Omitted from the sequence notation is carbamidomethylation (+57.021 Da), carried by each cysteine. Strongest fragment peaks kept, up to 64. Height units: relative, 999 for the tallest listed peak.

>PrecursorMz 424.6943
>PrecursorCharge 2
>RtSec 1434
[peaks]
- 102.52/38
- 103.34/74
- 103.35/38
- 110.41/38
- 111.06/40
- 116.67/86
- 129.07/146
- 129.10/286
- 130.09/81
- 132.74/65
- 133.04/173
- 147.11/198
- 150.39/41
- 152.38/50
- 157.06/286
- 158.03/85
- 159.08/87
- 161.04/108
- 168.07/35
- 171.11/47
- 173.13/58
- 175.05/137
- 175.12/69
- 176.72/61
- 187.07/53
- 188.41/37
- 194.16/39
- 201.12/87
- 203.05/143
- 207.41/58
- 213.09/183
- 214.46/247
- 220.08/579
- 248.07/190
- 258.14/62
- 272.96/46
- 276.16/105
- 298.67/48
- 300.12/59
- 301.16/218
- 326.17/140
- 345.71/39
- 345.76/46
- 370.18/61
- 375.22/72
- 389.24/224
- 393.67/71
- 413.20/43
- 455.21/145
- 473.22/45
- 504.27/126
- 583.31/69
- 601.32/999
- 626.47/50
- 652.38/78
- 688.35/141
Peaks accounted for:
y1 +K: 147.11
y2 +E: 276.16
y3 +I: 389.24
y4 +D: 504.27
y5 +P: 601.32
y5++: 301.16
y6 +S: 688.35
b2 +CS: 248.07
y1-H2O: 129.10
y1-NH3: 130.09
y2-H2O: 258.14
y5-H2O: 583.31
a1: 133.04
a2: 220.08
int PD: 213.09
int SPD: 300.12
int PDI: 326.17
int SPDI: 413.20
int PDIE: 455.21
Matches:
  CSPDIEK | 0.99
PTMs: only the fixed ones; Monoisotopic mass: 847.3746 Da; Precursor error: -0.6 ppm; Intensity explained: 59%; Bond coverage: 6 of 6; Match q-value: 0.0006; From protein: Frizzled-4 (Fzd4, A0A2B4SXW0); Location: 458-464; Protein's organism: Stylophora pistillata; Observed mass: 847.374 Da; Peptide ends: one end was not made by the enzyme

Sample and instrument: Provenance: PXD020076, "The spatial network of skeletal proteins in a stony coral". Species of origin: Stylophora pistillata. Sample conditions: material: skeleton (cleaned skeletal powder); treatment: BS3 cross-linking; extract: EDTA-soluble skeletal organic matrix. Cleaved with trypsin. Which instrument? Q Exactive HF.